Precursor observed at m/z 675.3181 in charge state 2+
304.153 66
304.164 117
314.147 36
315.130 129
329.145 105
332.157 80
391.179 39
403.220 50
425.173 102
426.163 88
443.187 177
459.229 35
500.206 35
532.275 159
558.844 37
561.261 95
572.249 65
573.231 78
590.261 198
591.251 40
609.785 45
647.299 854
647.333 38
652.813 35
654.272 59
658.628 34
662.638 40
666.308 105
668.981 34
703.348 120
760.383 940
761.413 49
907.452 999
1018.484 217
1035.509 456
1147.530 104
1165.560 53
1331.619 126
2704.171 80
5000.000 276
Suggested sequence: GGAEQFIDEVER
Probability correct: 99%
Other candidates: nothing close
Modified residues: none
Bond coverage: 6 of 11
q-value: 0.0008
Measured neutral mass: 1348.622 Da
Identified fragments:
y2	304.164
b4	315.130
internal AEQ	329.145
b5-H2O	425.173
b5-NH3	426.163
b5	443.187
y4	532.275
b6-H2O	572.249
b6-NH3	573.231
b6	590.261
y10-NH3²⁺	609.785
y5	647.299
p-H2O²⁺	666.308
b7	703.348
y6	760.383
y7	907.452
y8-NH3	1018.484
y8	1035.509
y9-NH3	1147.530

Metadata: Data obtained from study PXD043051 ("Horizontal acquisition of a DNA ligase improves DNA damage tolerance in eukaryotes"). The sample was sourced from Adineta vaga. Experimental condition: material: whole animal soluble protein extract. The digestion used trypsin. Instrument | timsTOF Pro.